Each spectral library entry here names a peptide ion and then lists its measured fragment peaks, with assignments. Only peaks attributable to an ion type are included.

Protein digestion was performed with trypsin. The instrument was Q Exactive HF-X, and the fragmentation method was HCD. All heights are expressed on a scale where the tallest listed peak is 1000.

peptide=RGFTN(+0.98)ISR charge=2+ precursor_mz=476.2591
- 112.088 Th, 109 Imm-R-NH3
- 120.082 Th, 154 Imm-F
- 157.111 Th, 104 y1-H2O
- 158.094 Th, 160 y1-NH3
- 175.121 Th, 1000 y1
- 245.127 Th, 143 y2-NH3
- 361.187 Th, 496 y6-NH3 2+
- 375.240 Th, 556 y3
- 467.256 Th, 183 p-H2O 2+
- 467.748 Th, 587 p-NH3 2+
- 560.254 Th, 116 b5-NH3
- 577.281 Th, 627 b5
- 690.363 Th, 109 b6
- 738.385 Th, 67 y6
- 777.404 Th, 92 b7
- 795.413 Th, 174 y7
Reliability: very high

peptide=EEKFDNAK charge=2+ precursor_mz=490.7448
- 102.057 Th, 49 a1
- 129.104 Th, 792 y1-H2O
- 130.088 Th, 150 y1-NH3
- 147.115 Th, 223 y1
- 218.153 Th, 92 y2
- 231.101 Th, 112 a2
- 241.085 Th, 64 b2-H2O
- 259.096 Th, 29 b2
- 315.171 Th, 43 y3-NH3
- 332.197 Th, 143 y3
- 353.186 Th, 79 y6-NH3 2+
- 361.700 Th, 142 y6 2+
- 417.217 Th, 93 y7-H2O 2+
- 426.222 Th, 43 y7 2+
- 447.225 Th, 156 y4
- 481.738 Th, 1000 p-H2O 2+
- 516.251 Th, 83 b4-H2O
- 576.283 Th, 34 y5-H2O
- 594.296 Th, 371 y5
- 631.279 Th, 96 b5-H2O
- 722.392 Th, 157 y6
- 745.327 Th, 42 b6-H2O
- 816.363 Th, 35 b7-H2O
Reliability: very high

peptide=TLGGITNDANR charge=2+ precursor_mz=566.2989
- 143.120 Th, 52 LG-CO internal
- 171.115 Th, 23 LG internal
- 175.121 Th, 88 y1
- 187.147 Th, 1000 a2
- 215.142 Th, 219 b2
- 228.138 Th, 35 LGG internal
- 244.169 Th, 41 a3
- 272.165 Th, 43 b3
- 311.174 Th, 40 b4-H2O
- 329.186 Th, 88 b4
- 360.204 Th, 85 y3
- 475.232 Th, 40 y4
- 589.276 Th, 94 y5
- 690.326 Th, 346 y6
- 803.407 Th, 51 y7
- 860.431 Th, 105 y8
- 900.433 Th, 34 y9-NH3
- 917.456 Th, 828 y9
Reliability: very high

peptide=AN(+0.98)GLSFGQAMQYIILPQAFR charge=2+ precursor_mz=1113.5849
- 175.120 Th, 59 y1
- 322.191 Th, 46 y2
- 393.226 Th, 44 y3
- 426.201 Th, 42 b5-H2O
- 444.215 Th, 45 b5
- 573.270 Th, 47 b6-H2O
- 618.343 Th, 1000 y5
- 731.431 Th, 415 y6
- 758.361 Th, 41 b8-H2O
- 776.359 Th, 68 b8
- 829.388 Th, 66 b9-H2O
- 844.516 Th, 289 y7
- 847.402 Th, 69 b9
- 957.601 Th, 204 y8
- 978.443 Th, 47 b10
- 1120.671 Th, 195 y9
- 1248.726 Th, 162 y10
- 1269.581 Th, 48 b12
- 1379.763 Th, 174 y11
- 1450.800 Th, 193 y12
- 1495.744 Th, 46 b14
- 1578.848 Th, 53 y13
- 1635.868 Th, 118 y14
Reliability: high